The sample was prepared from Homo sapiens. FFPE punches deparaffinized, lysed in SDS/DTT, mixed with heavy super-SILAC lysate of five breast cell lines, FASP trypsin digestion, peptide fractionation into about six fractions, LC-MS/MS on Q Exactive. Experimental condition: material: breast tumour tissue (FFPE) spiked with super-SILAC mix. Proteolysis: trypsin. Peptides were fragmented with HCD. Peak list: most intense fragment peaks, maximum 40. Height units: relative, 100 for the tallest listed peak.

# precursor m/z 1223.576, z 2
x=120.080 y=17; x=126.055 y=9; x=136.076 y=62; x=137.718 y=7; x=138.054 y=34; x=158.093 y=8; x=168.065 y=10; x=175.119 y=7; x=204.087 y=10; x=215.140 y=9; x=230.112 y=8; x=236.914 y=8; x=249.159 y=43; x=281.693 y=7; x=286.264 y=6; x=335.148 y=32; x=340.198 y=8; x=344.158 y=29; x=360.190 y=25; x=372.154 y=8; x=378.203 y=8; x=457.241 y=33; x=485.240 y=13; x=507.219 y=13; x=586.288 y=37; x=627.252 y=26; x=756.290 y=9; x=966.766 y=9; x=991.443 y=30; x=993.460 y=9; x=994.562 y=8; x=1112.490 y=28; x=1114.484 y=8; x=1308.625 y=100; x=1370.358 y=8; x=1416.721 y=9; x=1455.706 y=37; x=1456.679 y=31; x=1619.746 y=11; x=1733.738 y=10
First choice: [Gln->pyro-Glu]-QPYITQNYFPVGTVVEYEC[Carbamidomethyl]R, 99%
Modified residues: cyclisation to pyroglutamate on the N-terminus and carbamidomethylation on C19
Intensity explained: 69%
Source protein: Complement decay-accelerating factor (CD55, P08174)
Protein positions: 111-130
Protein's organism: Homo sapiens
Neutral mass: 2445.137 Da
Residues whose order the peaks leave open: Q1-Y3, Q6-Y8, P10-V11, G12-V15, Y17-E18
Interpreted peaks: Imm-F at 120.080, Imm-Y at 136.076, y1-NH3 at 158.093, y1 at 175.119, IT internal at 215.140, TQ internal at 230.112, y2 at 335.148, a3 at 344.158, YIT-H2O internal at 360.190, b3 at 372.154, YIT internal at 378.203, a4 at 457.241, b4 at 485.240, TQNY internal at 507.219, b5 at 586.288, y4 at 627.252, y5 at 756.290, b8 at 991.443, y9 at 1112.490, y11 at 1308.625, y12 at 1455.706